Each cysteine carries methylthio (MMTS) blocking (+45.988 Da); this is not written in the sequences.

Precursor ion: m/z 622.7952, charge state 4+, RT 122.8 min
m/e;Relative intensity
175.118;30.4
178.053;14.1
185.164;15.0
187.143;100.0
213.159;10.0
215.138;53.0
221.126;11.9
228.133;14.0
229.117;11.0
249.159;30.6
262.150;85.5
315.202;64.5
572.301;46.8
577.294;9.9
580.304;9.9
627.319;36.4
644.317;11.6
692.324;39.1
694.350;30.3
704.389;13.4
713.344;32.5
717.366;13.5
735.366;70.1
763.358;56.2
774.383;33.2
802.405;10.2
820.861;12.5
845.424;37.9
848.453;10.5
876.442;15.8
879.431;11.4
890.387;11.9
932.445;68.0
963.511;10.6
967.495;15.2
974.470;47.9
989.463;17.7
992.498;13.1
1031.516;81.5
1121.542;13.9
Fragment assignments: y(1) = 175.118 | y(2) = 262.150 | y(5) = 627.319 | y(6) = 774.383 | y(7) = 845.424 | y(8) = 974.470 | y(9) = 1121.542 | y(14)++ = 820.861 | b(3) = 315.202 | b(6) = 572.301 | b(7) = 735.366 | b(8) = 848.453 | int. VE = 229.117
Top candidate: KSVEGAYIDDSTTFEAFHLDSR [secure]
Modifications: none
Calculated mass: 2487.1554 Da
Mass error: -1.5 ppm
Intensity explained: 41%
Bond coverage: 11 of 21
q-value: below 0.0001
From protein: ATP-dependent RNA helicase DBP9 (DBP9, Q06218)
Species: Saccharomyces cerevisiae
Stretches of unproven order: K1-V3, E4-A6, D9-T13, H18-D20

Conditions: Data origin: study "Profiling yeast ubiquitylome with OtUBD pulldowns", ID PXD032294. Taxon: Saccharomyces cerevisiae. The study tests an affinity resin built from a high-affinity ubiquitin-binding domain (OtUBD) for enriching ubiquitylated proteins from budding yeast lysates. One experiment compares OtUBD resin with a control resin under native and denaturing lysis. A second compares OtUBD-enriched ubiquitylomes of wild-type yeast with E3 ligase deletion strains (bre1Δ, pib1Δ) by label-free quantitation. Peptides were produced with trypsin as the protease. For these measurements the instrument was Q Exactive.